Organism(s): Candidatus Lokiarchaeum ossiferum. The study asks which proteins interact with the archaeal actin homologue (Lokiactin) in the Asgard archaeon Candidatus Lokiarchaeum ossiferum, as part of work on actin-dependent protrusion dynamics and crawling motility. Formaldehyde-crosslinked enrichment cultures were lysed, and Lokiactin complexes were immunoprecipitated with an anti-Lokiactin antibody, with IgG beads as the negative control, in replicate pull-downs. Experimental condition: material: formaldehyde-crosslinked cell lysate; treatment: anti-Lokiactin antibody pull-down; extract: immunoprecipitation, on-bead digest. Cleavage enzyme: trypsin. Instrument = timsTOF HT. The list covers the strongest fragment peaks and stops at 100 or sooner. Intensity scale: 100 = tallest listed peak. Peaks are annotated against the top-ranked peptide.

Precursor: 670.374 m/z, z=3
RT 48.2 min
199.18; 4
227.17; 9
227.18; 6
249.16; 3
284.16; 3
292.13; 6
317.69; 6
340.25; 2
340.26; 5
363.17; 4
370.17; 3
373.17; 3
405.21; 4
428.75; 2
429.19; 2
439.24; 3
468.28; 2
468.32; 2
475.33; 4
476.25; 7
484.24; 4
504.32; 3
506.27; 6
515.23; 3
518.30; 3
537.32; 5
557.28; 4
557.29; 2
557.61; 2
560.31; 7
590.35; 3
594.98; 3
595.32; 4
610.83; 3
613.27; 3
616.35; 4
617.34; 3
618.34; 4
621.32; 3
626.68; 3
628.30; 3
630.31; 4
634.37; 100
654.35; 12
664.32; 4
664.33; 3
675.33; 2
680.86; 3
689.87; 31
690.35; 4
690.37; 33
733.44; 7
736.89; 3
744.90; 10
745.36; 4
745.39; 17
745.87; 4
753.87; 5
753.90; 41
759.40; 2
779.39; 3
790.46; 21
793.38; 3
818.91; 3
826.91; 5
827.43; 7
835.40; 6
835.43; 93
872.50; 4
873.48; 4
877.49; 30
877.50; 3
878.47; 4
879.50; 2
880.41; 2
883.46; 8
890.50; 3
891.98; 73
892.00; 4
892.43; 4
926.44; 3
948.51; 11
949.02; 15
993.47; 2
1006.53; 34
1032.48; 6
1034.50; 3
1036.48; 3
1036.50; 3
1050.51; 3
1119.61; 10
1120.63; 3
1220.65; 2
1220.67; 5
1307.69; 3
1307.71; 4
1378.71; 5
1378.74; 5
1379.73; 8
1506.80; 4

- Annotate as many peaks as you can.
  537.32 is y4 | 634.37 is y5 +P | 317.69 is y5(2+) | 733.44 is y6 +V | 790.46 is y7 +G | 877.49 is y8 +S | 439.24 is y8(2+) | 1006.53 is y9 +E | 1119.61 is y10 +L | 560.31 is y10(2+) | 1220.67 is y11 +T | 610.83 is y11(2+) | 1307.69 is y12 +S | 654.35 is y12(2+) | 1378.74 is y13 +A | 689.87 is y13(2+) | 1506.80 is y14 +K | 835.43 is y15(2+) +Y | 892.00 is y16(2+) +I | 948.51 is y17(2+) +L | 227.18 is b2 +LL | 340.26 is b3 +I | 616.35 is y5-H2O | 617.34 is y5-NH3 | 680.86 is y13-H2O(2+) | 745.39 is y14-NH3(2+) | 883.46 is y16-NH3(2+) | 199.18 is a2 | 284.16 is internal VPS | 373.17 is internal ESGV | 690.37 is y13(2+) 13C | 949.02 is y17(2+) 13C

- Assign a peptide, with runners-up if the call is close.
    LLIYKASTLESGVPSRFK, 90%

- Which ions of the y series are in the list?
  y4, y5, y6, y7, y8, y9, y10, y11, y12, y13, y14, y15, y16 and y17.

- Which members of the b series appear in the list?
  b2 and b3.

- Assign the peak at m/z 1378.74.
  The ion at m/z 1378.74 is y13, corresponding to the last 13 residues (ASTLESGVPSRFK), charge 1+.

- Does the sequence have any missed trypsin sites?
  2: after K5 and R16.